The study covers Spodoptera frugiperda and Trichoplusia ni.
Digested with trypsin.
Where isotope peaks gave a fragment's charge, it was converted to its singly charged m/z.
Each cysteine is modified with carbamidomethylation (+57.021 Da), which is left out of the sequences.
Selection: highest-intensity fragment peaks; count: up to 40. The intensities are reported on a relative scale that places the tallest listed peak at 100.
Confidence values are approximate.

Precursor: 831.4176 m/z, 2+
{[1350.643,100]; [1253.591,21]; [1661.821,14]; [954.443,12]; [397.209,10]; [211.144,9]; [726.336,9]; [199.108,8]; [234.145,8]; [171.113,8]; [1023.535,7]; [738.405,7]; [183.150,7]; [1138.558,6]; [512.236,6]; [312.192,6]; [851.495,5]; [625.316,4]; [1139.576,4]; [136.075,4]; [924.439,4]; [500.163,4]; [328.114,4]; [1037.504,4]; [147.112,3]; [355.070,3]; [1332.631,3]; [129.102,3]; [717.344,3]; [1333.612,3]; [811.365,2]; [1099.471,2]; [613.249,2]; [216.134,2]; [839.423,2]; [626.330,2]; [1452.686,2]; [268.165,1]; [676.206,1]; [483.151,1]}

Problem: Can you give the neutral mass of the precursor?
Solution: First m/z − 1.00728, then × 2: 1660.821 Da.

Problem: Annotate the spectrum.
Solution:
147.112 y1
234.145 y2
397.209 y3
512.236 y4
625.316 y5
738.405 y6
851.495 y7
1023.535 y9
1138.558 y10
1253.591 y11
1350.643 y12
211.144 b2
312.192 b3
924.439 b9
129.102 y1-H2O
216.134 y2-H2O
1332.631 y12-H2O
1333.612 y12-NH3
717.344 y13-H2O++
183.150 a2
1661.821 precursor
171.113 int(PT-CO)
199.108 int(PT)
328.114 int(PN(deam)D)
500.163 int(PN(deam)DGD)
613.249 int(PN(deam)DGDI)
136.075 Y immonium

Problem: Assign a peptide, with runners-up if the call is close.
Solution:
1) IPTPN(deam)DGDILLDYSK 99%

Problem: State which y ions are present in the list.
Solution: y1, y2, y3, y4, y5, y6, y7, y9, y10, y11 and y12.

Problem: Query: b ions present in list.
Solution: b2, b3 and b9.

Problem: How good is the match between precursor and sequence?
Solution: theoretical_mz=831.4171; error=+0.6 ppm.

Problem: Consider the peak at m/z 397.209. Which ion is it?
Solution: At m/z 397.209 the ion is y3, which denotes the last 3 residues (YSK), charge 1+.